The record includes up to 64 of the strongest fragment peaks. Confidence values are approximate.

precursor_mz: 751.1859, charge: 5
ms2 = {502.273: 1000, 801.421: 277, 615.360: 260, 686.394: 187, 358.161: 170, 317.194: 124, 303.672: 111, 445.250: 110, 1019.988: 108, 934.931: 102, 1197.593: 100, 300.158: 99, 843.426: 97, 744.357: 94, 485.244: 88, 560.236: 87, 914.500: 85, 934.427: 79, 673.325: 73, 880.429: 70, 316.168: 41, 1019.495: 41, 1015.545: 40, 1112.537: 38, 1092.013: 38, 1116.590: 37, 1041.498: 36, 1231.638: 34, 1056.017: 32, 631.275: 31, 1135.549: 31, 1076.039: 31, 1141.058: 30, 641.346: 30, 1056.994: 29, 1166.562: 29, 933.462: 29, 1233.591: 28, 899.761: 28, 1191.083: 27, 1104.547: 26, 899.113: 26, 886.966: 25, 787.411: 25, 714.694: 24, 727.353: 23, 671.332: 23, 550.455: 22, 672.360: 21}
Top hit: AMLEDIAVLTGGTVITEDLGLELKDTTIDALGQAAR plus a calcium ion in place of two protons (+37.947 Da), site not determined
Posterior probability: 90%
Precursor neutral mass: 3750.893 Da
Peak annotations: 316.168 (b3+), 317.194 (y3+), 358.161 (LED internal), 445.250 (y4+), 485.244 (y5-NH3+), 502.273 (y5+), 560.236 (b5+), 615.360 (y6+), 673.325 (b6+), 686.394 (y7+), 744.357 (b7+), 801.421 (y8+), 843.426 (b8+), 899.113 (y26+++), 914.500 (y9+), 1015.545 (y10+), 1019.495 (y19++), 1116.590 (y11+), 1191.083 (y22++), 1231.638 (y12+)

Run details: Material from Streptococcus mutans serotype C was analysed. The sample: material: cytoplasmic membrane; medium: Terleckyj defined medium; genotype: wild type. Digestion was done with trypsin. These spectra were measured on Q Exactive HF.